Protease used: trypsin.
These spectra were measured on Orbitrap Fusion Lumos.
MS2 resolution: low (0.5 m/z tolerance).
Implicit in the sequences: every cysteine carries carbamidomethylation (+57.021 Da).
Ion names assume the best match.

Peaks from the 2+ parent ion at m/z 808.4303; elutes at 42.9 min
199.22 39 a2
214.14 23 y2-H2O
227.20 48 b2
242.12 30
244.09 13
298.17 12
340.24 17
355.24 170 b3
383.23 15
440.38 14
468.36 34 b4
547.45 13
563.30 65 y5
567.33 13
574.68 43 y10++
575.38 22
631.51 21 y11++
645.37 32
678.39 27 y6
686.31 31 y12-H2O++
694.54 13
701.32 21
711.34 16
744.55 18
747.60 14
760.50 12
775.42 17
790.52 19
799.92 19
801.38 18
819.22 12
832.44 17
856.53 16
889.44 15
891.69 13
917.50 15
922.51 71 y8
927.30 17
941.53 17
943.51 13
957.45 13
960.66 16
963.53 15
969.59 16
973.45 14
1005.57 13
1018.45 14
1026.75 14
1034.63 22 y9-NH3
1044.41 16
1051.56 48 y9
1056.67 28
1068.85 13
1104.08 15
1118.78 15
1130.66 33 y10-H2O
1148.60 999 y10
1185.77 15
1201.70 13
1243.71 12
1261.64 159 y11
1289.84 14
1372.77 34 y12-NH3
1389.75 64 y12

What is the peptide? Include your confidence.
LLQLPEIMDSMIGR
Match confidence: 99%

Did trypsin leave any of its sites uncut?
None.

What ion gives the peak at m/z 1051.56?
That's y9 at m/z 1051.56, in other words the last 9 residues (EIMDSMIGR), charge 1+.

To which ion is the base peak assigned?
The peak at m/z 1148.60 is y10: the last 10 residues (PEIMDSMIGR), charge 1+.